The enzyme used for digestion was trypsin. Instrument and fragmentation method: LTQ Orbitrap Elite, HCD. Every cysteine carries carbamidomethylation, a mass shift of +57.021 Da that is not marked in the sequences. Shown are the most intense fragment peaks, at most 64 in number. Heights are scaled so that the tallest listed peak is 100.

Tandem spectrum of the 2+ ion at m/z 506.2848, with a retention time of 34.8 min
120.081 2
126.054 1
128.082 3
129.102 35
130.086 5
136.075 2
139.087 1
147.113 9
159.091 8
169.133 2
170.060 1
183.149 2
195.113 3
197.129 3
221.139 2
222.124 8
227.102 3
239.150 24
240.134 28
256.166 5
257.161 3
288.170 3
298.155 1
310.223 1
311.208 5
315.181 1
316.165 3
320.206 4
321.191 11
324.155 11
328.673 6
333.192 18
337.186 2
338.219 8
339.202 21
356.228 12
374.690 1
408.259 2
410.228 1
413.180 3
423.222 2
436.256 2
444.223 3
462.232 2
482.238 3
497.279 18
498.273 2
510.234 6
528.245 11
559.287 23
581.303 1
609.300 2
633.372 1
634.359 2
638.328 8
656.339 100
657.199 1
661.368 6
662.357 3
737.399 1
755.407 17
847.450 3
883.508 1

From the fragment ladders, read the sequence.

The precursor m/z of 506.2848 at charge 2+ translates to a neutral mass of 1010.555 Da.

With water plus a proton (19.018) as the starting point, the y ladder from the C-terminus reads:
y1 147.113: +128.095 = K
y2 333.192: +186.079 = W
y3 462.232: +129.040 = E
y4 559.287: +97.055 = P
y5 656.339: +97.052 = P
y6 755.407: +99.068 = V
y7 883.508: +128.101 = K
Between the last y ion and the whole peptide (MH+): 128.05 = Q

The b series goes from the N-terminus, and its starting value is a proton (1.007):
b2 257.161: +256.154 = possibly K + Q (order not shown)
b3 356.228: +99.067 = V

Assigned peptide QKVPPEWK, theoretical mass 1010.555 Da.

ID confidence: 0.99
Ion assignments: 129.10 is y1-H2O, 130.09 is y1-NH3, 147.11 is y1, 159.09 is imm W, 169.13 is int(VP-CO), 195.11 is int(PP), 197.13 is int(VP), 227.10 is int(PE), 239.15 is b2-H2O, 240.13 is b2-NH3, 257.16 is b2, 315.18 is y2-H2O, 316.17 is y2-NH3, 324.16 is int(PPE), 328.67 is y5++, 333.19 is y2, 338.22 is b3-H2O, 339.20 is b3-NH3, 356.23 is b3, 413.18 is int(PEW), 423.22 is int(VPPE), 436.26 is b4-NH3, 444.22 is y3-H2O, 462.23 is y3, 497.28 is precursor-H2O++, 510.23 is int(PPEW), 559.29 is y4, 638.33 is y5-H2O, 656.34 is y5, 661.37 is b6-H2O, 737.40 is y6-H2O, 755.41 is y6, 847.45 is b7-H2O, 883.51 is y7